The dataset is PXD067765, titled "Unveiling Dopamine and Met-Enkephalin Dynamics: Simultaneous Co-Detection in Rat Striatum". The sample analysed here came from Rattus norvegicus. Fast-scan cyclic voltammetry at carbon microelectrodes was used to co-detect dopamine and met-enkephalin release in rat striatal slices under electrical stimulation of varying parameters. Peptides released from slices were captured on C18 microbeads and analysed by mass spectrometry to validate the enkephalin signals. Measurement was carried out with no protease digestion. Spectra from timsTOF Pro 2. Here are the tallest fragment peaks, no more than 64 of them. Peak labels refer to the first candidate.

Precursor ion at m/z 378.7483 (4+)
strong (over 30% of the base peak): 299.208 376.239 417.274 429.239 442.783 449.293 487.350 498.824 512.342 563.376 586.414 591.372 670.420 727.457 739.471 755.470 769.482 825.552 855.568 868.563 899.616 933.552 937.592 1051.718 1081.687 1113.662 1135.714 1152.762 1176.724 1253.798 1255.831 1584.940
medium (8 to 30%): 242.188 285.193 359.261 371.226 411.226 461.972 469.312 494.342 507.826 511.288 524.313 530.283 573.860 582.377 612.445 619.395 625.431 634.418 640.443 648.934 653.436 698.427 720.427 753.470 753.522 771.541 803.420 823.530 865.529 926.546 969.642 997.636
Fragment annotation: 359.261 (y3), 487.350 (y4), 586.414 (y5), 771.541 (y7), 899.616 (y8), 507.826 (y9(2+)), 1255.831 (y11), 461.972 (y12(3+)), 371.226 (b7(2+)), 926.546 (b9), 285.193 (y5-NH3(2+)), 997.636 (y9-NH3), 498.824 (y9-H2O(2+)), 563.376 (y10-NH3(2+)), 619.395 (y11-H2O(2+)), 1135.714 (b11-H2O), 429.239 (internal-KDKG)
Top candidate: AGKLKDKGKVKVIK (almost certain, 99%)
Modified residues: none
Explained intensity: 28%
Cleavages seen: 8 of 13
From protein: Microtubule-associated protein 1B (Map1b, P15205)
Species: Rattus norvegicus
Neutral mass: 1510.964 Da